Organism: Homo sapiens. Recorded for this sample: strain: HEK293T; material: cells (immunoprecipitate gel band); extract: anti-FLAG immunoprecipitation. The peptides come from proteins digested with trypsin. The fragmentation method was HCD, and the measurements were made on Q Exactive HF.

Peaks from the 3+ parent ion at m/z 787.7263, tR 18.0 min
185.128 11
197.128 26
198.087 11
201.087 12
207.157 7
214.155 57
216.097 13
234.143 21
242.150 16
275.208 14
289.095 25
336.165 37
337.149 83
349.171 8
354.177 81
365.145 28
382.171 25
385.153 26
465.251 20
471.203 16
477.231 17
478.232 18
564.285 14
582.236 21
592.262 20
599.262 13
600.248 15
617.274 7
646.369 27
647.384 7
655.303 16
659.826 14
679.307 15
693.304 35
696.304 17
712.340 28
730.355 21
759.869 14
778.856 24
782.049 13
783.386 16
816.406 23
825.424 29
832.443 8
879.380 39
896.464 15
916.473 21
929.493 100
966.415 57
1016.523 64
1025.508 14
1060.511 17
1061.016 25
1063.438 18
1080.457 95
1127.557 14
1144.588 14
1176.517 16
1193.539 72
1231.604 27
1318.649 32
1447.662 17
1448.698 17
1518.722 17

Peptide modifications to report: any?
The answer is yes: carbamidomethylation on C3.

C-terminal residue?
Lysine (K).

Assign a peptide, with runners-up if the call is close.
QIC[+57.0215]QSILAESSQSPADLEEKK
Certainty: very strong, 99%

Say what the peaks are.
185.128 = int. LA | 198.087 = int. QS-H2O | 201.087 = int. AE | 214.155 = a2 | 216.097 = int. QS | 242.150 = b2 | 275.208 = y2 | 289.095 = int. C[+57.0215]Q | 385.153 = b3-NH3 | 465.251 = y8 2+ | 564.285 = y10-NH3 2+ | 599.262 = b5-H2O | 600.248 = b5-NH3 | 617.274 = b5 | 646.369 = y5 | 659.826 = y12 2+ | 712.340 = b6-H2O | 730.355 = b6 | 759.869 = y14 2+ | 782.049 = precursor-NH3 3+ | 816.406 = y15 2+ | 825.424 = b7-H2O | 832.443 = y7 | 896.464 = b8-H2O | 916.473 = y17 2+ | 929.493 = y8 | 1016.523 = y9 | 1025.508 = b9-H2O | 1060.511 = y19 2+ | 1061.016 = y19 2+ isotope | 1127.557 = y10-NH3 | 1144.588 = y10 | 1231.604 = y11 | 1318.649 = y12 | 1518.722 = y14

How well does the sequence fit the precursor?
Theoretical m/z 787.7249; mass error +1.7 ppm.

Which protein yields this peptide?
Ubl carboxyl-terminal hydrolase 18 (USP18, Q9UMW8), residues 10 to 30.

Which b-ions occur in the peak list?
b2, b5 and b6.